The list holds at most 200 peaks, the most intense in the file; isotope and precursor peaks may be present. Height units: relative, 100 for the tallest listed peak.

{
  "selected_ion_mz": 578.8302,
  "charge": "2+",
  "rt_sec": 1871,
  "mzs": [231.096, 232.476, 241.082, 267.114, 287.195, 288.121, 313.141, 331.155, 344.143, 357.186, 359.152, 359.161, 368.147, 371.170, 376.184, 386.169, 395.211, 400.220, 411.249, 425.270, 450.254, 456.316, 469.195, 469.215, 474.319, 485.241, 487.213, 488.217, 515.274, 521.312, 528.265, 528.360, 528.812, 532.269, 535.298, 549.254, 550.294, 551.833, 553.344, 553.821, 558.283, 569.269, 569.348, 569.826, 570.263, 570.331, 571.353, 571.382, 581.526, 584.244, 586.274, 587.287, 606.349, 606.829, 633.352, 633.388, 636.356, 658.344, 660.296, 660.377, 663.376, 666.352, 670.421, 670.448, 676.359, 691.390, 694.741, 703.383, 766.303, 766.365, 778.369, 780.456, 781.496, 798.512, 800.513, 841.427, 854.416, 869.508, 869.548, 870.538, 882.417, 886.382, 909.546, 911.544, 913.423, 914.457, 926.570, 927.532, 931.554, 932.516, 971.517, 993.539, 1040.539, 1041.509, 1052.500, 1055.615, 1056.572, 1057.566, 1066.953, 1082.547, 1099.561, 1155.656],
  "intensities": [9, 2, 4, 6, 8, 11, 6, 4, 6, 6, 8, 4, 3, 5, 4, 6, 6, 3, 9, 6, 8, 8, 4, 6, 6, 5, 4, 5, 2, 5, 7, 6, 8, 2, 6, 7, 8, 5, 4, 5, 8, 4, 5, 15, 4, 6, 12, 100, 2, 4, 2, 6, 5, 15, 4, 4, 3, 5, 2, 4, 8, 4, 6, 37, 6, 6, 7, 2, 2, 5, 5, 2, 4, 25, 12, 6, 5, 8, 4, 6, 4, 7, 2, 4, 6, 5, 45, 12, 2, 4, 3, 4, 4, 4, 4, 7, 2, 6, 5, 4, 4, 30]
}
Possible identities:
* TEGAQVPLTLK, 99%
Modified residues: none
Mass error: -3.5 ppm
Share of listed intensity explained: 39%
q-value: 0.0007
Precursor neutral mass: 1155.646 Da
Cleavage: one end was not made by the enzyme
Residues whose order the peaks leave open: P7-K11
Interpreted peaks: [(571.382, "y5"), (670.448, "y6"), (798.512, "y7"), (869.548, "y8"), (926.570, "y9"), (1055.615, "y10"), (231.096, "b2"), (288.121, "b3"), (359.152, "b4"), (487.213, "b5"), (586.274, "b6"), (456.316, "y4-H2O"), (781.496, "y7-NH3"), (909.546, "y9-NH3"), (993.539, "b10-NH3"), (569.826, "prec-H2O^2"), (386.169, "internal EGAQ"), (570.331, "prec-H2O^2 isotope")]

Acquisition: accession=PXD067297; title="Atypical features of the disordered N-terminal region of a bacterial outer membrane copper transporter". The sample was prepared from Caulobacter vibrioides NA1000. Recorded for this sample: strain: NA1000; medium: PYE. For digestion, trypsin was used. Instrument for these spectra: timsTOF Pro.